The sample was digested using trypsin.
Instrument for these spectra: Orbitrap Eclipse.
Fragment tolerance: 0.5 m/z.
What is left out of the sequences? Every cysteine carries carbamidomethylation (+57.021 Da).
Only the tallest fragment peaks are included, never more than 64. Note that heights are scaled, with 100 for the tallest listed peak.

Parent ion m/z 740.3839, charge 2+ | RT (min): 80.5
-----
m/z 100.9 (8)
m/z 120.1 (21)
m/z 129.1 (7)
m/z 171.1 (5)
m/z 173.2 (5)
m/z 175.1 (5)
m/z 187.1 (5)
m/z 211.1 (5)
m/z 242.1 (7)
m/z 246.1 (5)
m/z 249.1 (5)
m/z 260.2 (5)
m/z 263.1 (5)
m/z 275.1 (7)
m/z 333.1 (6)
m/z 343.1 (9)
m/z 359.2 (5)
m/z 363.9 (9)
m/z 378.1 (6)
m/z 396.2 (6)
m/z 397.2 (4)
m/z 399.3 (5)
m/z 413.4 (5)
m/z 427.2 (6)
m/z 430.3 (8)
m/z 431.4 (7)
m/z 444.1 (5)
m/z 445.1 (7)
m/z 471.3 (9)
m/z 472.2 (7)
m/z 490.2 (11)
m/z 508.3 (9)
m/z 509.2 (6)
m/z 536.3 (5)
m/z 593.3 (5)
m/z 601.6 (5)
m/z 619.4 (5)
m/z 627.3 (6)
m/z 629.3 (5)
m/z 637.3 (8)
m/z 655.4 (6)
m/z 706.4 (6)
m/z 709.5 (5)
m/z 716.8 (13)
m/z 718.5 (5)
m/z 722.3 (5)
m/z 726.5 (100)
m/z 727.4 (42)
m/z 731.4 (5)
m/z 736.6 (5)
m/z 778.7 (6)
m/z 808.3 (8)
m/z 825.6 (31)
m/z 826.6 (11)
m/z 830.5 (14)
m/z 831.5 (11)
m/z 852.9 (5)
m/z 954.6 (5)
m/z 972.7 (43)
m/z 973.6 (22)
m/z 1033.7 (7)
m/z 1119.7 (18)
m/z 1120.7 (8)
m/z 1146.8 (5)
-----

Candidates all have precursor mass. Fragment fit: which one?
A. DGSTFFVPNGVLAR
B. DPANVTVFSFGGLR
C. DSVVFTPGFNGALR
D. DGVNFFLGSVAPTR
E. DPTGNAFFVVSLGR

Answer: A
Number of matched b and y ions: 14 for A, 1 for B, 3 for C, 3 for D and 1 for E.

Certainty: confident
What each peak is: {"175.1": "y1", "246.1": "y2", "359.2": "y3", "726.5": "y7", "363.9": "y7++", "825.6": "y8", "413.4": "y8++", "972.7": "y9", "1119.7": "y10", "173.2": "b2", "260.2": "b3", "508.3": "b5", "655.4": "b6", "709.5": "y7-NH3", "954.6": "y9-H2O", "242.1": "b3-H2O", "343.1": "b4-H2O", "490.2": "b5-H2O", "637.3": "b6-H2O", "627.3": "a6", "731.4": "parent-H2O++", "120.1": "imm F", "727.4": "y7 M+1", "826.6": "y8 M+1", "973.6": "y9 M+1", "1120.7": "y10 M+1"}